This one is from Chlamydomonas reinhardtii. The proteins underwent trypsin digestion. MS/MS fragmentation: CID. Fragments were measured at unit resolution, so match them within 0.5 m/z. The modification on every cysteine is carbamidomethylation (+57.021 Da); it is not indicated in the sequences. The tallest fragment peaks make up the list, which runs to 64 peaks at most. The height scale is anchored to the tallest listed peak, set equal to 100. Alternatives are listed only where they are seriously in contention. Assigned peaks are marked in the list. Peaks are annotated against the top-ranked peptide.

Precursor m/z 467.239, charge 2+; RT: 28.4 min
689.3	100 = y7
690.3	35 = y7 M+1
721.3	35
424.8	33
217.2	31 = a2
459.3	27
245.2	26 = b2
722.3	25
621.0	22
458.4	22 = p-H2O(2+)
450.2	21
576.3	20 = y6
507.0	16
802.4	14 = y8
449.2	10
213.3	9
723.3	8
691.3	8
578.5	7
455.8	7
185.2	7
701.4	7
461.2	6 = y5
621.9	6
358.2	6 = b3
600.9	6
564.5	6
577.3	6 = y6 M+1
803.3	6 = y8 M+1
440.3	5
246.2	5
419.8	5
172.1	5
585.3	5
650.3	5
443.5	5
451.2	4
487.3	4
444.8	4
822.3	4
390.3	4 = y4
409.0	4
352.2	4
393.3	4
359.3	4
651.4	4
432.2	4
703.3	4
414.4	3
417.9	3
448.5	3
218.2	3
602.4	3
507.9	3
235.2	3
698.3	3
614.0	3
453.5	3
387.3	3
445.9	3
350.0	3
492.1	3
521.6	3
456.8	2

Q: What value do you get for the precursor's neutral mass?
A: Take the m/z, subtract 1.00728, multiply what remains by 2, and you get 932.463 Da.

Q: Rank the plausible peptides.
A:
#1 MLLDAGADK [99%]

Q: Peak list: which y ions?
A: y4, y5, y6, y7 and y8.

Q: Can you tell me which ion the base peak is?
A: m/z 689.3 corresponds to y7, i.e. the last 7 residues (LDAGADK), charge 1+.